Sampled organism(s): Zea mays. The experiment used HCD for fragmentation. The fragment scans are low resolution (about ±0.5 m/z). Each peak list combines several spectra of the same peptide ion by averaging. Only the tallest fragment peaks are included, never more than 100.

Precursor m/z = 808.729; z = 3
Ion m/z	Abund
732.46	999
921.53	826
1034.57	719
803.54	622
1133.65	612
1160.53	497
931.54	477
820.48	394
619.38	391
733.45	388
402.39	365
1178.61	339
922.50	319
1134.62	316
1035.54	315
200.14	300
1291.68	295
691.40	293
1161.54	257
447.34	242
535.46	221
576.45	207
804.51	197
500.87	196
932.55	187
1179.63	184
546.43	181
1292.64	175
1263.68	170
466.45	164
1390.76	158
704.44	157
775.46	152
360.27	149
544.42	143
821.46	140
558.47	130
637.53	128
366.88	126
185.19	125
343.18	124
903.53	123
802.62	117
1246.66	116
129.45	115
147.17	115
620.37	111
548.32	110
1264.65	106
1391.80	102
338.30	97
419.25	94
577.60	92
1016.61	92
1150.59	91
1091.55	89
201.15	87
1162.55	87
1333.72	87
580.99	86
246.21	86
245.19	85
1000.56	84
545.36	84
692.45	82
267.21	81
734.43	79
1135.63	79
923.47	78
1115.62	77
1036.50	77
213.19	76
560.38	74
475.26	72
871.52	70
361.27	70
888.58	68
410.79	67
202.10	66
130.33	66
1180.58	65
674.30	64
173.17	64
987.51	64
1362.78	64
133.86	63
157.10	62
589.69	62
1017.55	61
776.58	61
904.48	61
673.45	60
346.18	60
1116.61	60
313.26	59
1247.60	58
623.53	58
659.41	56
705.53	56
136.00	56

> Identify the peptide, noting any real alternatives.
RFDEAIAQC(+57.02)SIVLTEDESNVK [0.99]

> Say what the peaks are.
y1	147.17
y2	246.21
y6++	346.18
y3	360.27
b6++	366.88
b7++	402.39
y7++	410.79
b3	419.25
y4	447.34
b8++	466.45
b9++	546.43
b4	548.32
y10-H2O++ or y5-H2O	558.47
y5	576.45
y5 M+1	577.60
b10-H2O++	580.99
b5	619.38
b5 M+1	620.37
b11-H2O++	637.53
y6-H2O	673.45
y6-NH3	674.30
y6	691.40
y6 M+1	692.45
a6	704.44
b6	732.46
b6 M+1	733.45
a7	775.46
y7	820.48
y7 M+1	821.46
y8	921.53
y8 M+1	922.50
b8	931.54
b8 M+1	932.55
y9-H2O	1016.61
y9	1034.57
y9 M+1	1035.54
b9	1091.55
y10-H2O	1115.62
y10	1133.65
b10	1178.61
b10 M+1	1179.63
y11	1246.66
y11 M+1	1247.60
b11	1291.68
b11 M+1	1292.64
y12	1333.72
b12	1390.76
b12 M+1	1391.80

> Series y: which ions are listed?
y1, y2, y3, y4, y5, y6, y7, y8, y9, y10, y11 and y12.

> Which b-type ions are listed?
b3, b4, b5, b6, b7, b8, b9, b10, b11 and b12.

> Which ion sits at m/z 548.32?
The signal at m/z 548.32 is annotated b4: the first 4 residues (RFDE), charge 1+.